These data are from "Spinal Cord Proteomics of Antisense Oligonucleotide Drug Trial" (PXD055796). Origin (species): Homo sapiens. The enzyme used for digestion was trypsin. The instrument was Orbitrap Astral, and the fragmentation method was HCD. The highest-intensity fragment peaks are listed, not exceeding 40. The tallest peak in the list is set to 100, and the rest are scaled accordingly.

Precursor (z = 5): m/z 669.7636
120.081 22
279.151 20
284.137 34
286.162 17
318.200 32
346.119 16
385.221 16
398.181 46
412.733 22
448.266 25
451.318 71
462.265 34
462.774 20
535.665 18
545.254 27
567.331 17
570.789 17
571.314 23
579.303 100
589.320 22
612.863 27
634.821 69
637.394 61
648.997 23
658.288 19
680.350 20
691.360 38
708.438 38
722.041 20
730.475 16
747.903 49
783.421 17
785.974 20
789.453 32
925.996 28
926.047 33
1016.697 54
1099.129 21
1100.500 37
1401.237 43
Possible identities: {"[TMTpro]-HEPVGVC[Carbamidomethyl]GQIIPWNFPLLM[Oxidation]QAWK[TMTpro]": 0.90}
Modified residues: a TMTpro tag on the N-terminus, carbamidomethylation on C7, oxidation on M19 and a TMTpro tag on K23 | Formula: C144[13C]14H240N34[15N]4O37S2 | Precursor error: -1.3 ppm | Share of listed intensity explained: 43% | Bonds covered: 10 of 22 | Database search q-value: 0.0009 | Protein match: Aldehyde dehydrogenase, mitochondrial (ALDH2, P05091) | Protein positions: 173-195 | Taxon: Homo sapiens | Observed mass: 3343.782 Da | Residues whose order the peaks leave open: H1-E2, P3-G5, C7-G8, P12-Q20
Peak annotations: 451.318 is y1, 637.394 is y2, 708.438 is y3, 925.996 is y12^2+, 571.314 is b2, 286.162 is b2^2+, 412.733 is b5^2+, 462.265 is b6^2+, 570.789 is b8^2+, 634.821 is b9^2+, 691.360 is b10^2+, 747.903 is b11^2+, 346.119 is internal C[Carbamidomethyl]GQ, 398.181 is internal PWN, 120.081 is immonium F